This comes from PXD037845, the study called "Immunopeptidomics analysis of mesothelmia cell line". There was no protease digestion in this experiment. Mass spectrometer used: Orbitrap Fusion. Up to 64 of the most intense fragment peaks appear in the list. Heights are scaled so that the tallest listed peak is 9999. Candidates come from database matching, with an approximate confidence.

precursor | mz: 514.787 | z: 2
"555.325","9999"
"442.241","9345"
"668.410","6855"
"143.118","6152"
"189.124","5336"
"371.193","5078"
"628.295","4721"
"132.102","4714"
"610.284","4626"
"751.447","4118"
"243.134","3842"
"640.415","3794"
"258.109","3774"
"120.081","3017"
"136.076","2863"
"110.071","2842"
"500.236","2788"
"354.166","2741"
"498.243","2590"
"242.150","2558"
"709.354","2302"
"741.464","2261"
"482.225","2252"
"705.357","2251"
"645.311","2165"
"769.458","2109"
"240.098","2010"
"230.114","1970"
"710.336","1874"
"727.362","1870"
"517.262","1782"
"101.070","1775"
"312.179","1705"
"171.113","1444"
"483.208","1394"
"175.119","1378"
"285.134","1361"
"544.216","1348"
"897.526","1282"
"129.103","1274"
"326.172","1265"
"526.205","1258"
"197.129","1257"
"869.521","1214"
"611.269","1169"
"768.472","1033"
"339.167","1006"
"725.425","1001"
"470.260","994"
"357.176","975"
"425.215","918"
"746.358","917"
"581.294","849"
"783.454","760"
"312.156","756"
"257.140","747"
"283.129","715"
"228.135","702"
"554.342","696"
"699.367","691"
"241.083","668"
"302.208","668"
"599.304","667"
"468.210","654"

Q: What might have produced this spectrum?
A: QELEQVLGI (prob. 99%)

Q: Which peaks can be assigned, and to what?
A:
| m/z | ion |
|---|---|
| 189.124 | y2 |
| 371.193 | b3 |
| 628.295 | b5 |
| 132.102 | y1 |
| 610.284 | b5-H2O |
| 258.109 | b2 |
| 500.236 | b4 |
| 354.166 | b3-NH3 |
| 709.354 | b6-H2O |
| 482.225 | b4-H2O |
| 240.098 | b2-H2O |
| 230.114 | a2 |
| 710.336 | b6-NH3 |
| 727.362 | b6 |
| 101.070 | a1 |
| 171.113 | y2-H2O |
| 483.208 | b4-NH3 |
| 611.269 | b5-NH3 |
| 339.167 | int. EQV-H2O |
| 470.260 | int. LEQV |
| 357.176 | int. EQV |
| 699.367 | a6 |
| 241.083 | b2-NH3 |
| 302.208 | y3 |